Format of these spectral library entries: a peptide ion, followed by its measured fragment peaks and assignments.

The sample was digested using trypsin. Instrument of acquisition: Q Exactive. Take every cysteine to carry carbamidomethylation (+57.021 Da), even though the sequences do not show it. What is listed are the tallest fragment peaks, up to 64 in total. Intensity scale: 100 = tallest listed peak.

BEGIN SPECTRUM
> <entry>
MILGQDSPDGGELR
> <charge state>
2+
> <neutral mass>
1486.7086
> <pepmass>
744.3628
    217.137,100.00 <a2>
    1130.509,82.62 <y11>
    830.401,76.22 <y8>
    531.289,54.88 <y5>
    945.427,54.88 <y9>
    245.132,50.39 <b2>
    1243.592,43.12 <y12>
    190.053,24.19
    172.115,23.60
    1073.485,16.22 <y10>
    288.203,15.64 <y2>
    175.119,11.87 <y1>
    259.092,10.62
    104.053,10.17 <immonium M>
    129.102,9.98
    414.197,8.51 <internal-LGQD>
    1056.464,8.34 <y10-NH3>
    299.172,7.89 <internal-LGQ>
    288.121,7.89
    1113.483,7.81 <y11-NH3>
    1055.479,7.50 <y10-H2O>
    761.394,6.72
    646.315,6.52 <y6>
    231.097,6.48
    358.217,6.06 <b3>
    130.078,6.02
    147.113,5.76
    487.178,5.75
    186.087,5.70 <internal-GQ>
    1216.599,5.58
    301.115,5.42 <internal-GQD>
    319.095,4.61
    927.415,4.46 <y9-H2O>
    188.138,4.31
    812.389,4.23 <y8-H2O>
    483.306,4.07
    974.468,3.93
    169.062,3.88
    199.181,3.86
    143.118,3.85
    241.082,3.70
    215.139,3.69
    271.144,3.63
    159.088,3.56
    1225.576,3.53 <y12-H2O>
    448.138,3.39
    270.113,3.29
    1280.592,3.25
    255.097,3.21
    947.500,3.19
    860.461,3.16
    271.176,3.14 <y2-NH3>
    213.087,3.03 <internal-PD>
    415.238,2.98 <b4>
    474.266,2.69 <y4>
    598.333,2.67
    169.134,2.56
    120.081,2.54
    228.135,2.49
    431.189,2.42
    388.146,2.41 <internal-GQDS>
    733.348,2.39
    275.208,2.39
    412.267,2.37
END SPECTRUM
Assignment confidence: 0.95